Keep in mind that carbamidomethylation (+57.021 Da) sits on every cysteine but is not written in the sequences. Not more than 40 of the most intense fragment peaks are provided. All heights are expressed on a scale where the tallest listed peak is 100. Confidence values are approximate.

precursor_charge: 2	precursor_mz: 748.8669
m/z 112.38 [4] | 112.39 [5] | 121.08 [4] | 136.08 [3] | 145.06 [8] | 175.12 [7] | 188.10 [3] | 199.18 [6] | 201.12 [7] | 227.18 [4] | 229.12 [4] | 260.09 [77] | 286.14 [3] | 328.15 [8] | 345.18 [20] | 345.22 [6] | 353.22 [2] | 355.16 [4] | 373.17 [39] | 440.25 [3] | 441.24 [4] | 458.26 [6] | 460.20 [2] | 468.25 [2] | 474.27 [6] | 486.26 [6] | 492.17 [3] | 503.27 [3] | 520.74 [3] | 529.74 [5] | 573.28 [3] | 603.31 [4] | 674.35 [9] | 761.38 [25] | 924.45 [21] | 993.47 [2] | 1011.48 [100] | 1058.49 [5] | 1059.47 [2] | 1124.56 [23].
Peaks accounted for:
- 175.12: y1
- 345.22: y3
- 474.27: y4
- 603.31: y5
- 674.35: y6
- 761.38: y7
- 924.45: y8
- 1011.48: y9
- 1124.56: y10
- 145.06: b2
- 260.09: b3
- 373.17: b4
- 486.26: b5
- 573.28: b6
- 993.47: y9-18
- 355.16: b4-18
- 468.25: b5-18
- 345.18: a4
- 458.26: a5
- 199.18: int. LI-28
- 201.12: int. IS
- 227.18: int. LI
- 229.12: int. DL
- 286.14: int. GDL
- 136.08: imm Y
Possible sequences: {"SGDLISYSAEEGIR": "firm"}
Modifications: none
Elemental formula: C63H101N17O25
Monoisotopic mass: 1495.7155 Da
Precursor error: +2.5 ppm
Intensity explained: 88%
Bond coverage: 11 of 13
Precursor neutral mass: 1495.719 Da
Residues whose order the peaks leave open: S1-G2, G12-I13

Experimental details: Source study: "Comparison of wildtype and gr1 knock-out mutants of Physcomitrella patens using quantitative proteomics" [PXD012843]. The sample originates from Physcomitrium patens. 15N metabolic labelling of protonema, mill homogenisation, SDS extraction, FASP tryptic digestion; nanoLC C18 50 cm gradient on Q Exactive Plus, positive mode, top-12 HCD data-dependent acquisition. Sample details: material: protonema; treatment: high light; time: 1 h; mixed genotypes: wild type background (plastid roGFP2 sensor line) and gr1 knockout. Digestion protease: trypsin. Fragmentation type: HCD.